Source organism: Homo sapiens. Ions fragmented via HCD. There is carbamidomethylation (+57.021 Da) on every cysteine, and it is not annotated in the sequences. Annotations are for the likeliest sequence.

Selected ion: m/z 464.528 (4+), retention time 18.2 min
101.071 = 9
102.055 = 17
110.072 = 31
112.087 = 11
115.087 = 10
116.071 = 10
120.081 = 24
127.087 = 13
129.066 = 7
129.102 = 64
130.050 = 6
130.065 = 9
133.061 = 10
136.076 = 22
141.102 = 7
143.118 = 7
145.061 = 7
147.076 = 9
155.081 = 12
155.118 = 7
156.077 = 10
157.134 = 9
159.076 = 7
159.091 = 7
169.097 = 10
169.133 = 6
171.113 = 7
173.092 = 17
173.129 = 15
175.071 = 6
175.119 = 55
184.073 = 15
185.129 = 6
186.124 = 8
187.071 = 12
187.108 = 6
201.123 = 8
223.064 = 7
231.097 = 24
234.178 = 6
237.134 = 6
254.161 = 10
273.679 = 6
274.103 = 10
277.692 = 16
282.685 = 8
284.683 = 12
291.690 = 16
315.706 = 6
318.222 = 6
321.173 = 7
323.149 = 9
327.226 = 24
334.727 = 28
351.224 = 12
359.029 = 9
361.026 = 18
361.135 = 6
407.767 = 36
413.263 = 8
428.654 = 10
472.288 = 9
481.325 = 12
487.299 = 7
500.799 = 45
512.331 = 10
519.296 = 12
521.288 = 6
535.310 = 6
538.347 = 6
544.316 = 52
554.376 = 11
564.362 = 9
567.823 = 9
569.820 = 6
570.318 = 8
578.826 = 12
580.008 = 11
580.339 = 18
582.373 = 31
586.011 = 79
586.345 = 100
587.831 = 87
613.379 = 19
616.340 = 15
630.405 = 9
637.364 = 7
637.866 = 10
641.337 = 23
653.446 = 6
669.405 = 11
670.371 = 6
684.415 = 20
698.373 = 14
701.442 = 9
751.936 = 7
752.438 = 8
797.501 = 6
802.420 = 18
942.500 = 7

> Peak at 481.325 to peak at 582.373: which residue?
Between the peaks lies a gap of 101.048, matching threonine (T), for which the residue mass is 101.048.

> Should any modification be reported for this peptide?
No, none to report.

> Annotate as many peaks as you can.
| m/z | ion |
|---|---|
| 102.055 | Imm-E |
| 112.087 | Imm-R-NH3 |
| 169.133 | a2 |
| 175.119 | y1 |
| 274.103 | internal-SGE |
| 282.685 | b5-H2O++ |
| 291.690 | b5++ |
| 315.706 | y5++ |
| 351.224 | y6++ |
| 361.135 | internal-SSGE |
| 407.767 | y7++ |
| 413.263 | y3-NH3 |
| 472.288 | y8++ |
| 481.325 | b4 |
| 500.799 | y9++ |
| 512.331 | y4-NH3 |
| 521.288 | b10++ |
| 535.310 | y10-H2O++ |
| 544.316 | y10++ |
| 554.376 | a5 |
| 564.362 | b5-H2O |
| 578.826 | y11-H2O++ |
| 582.373 | b5 |
| 586.011 | y16+++ |
| 586.345 | y16+++ isotope |
| 587.831 | y11++ |
| 613.379 | y5-NH3 |
| 630.405 | y5 |
| 637.364 | y12++ |
| 637.866 | y12++ isotope |
| 669.405 | internal-PRKTVS |
| 684.415 | y6-NH3 |
| 701.442 | y6 |
| 751.936 | y14++ |
| 752.438 | y14++ isotope |
| 797.501 | y7-NH3 |

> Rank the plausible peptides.
* VPRKTVSSGELATVVRR, 99%